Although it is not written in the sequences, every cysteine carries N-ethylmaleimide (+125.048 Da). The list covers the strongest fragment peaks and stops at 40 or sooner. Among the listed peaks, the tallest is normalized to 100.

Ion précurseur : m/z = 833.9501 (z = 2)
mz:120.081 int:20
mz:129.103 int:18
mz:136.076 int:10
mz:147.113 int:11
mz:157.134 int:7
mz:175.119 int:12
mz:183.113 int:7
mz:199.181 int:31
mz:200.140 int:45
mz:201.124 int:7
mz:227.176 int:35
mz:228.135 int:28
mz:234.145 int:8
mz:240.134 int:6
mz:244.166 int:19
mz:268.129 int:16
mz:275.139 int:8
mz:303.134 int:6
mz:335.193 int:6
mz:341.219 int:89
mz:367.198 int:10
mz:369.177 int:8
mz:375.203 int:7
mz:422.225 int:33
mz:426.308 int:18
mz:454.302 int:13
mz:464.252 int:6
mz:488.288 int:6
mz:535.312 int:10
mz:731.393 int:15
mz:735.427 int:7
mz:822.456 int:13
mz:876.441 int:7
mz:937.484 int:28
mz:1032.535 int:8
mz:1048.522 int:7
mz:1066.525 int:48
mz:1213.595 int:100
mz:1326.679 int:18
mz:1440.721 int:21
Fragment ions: y1 +K (147.113), y2 +S (234.145), y3 +T (335.193), y4 +S (422.225), y5 +I (535.312), y7 +SL (735.427), y8 +S (822.456), y9 +D (937.484), y10 +E (1066.525), y11 +F (1213.595), y12 +I (1326.679), y13 +N (1440.721), b2 +LL (227.176), b3 +N (341.219), b4 +I (454.302), y1-H2O (129.103), y10-H2O (1048.522), a2 (199.181), a4 (426.308), int(SL-H2O) (183.113), int(LN-CO) (200.140), int(SL) (201.124), int(LN) (228.135), int(NIF) (375.203), int(LNIF) (488.288), Imm-F (120.081)
Potential peptides:
#1 LLNIFEDSSLISTSK | very strong
PTMs: none | Calculated mass: 1665.8825 Da | Precursor error: +1.9 ppm | Backbone bonds with an ion: 12 of 14 | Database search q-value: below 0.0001 | Protein match: Muscle-specific protein 300 kDa, isoform G (Msp300, M9MRJ4) | Location: 2607-2621 | Organism: Drosophila melanogaster | Measured neutral mass: 1665.886 Da | Stretches of unproven order: S9-L10

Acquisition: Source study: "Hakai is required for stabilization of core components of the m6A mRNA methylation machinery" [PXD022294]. In terms of species, the sample is from Drosophila melanogaster. Recorded for this sample: strain: S2R+; material: cells; genotype: control knockdown (lacZ dsRNA). Cleaved with trypsin. Spectra were acquired by HCD fragmentation; the instrument was Q Exactive Plus.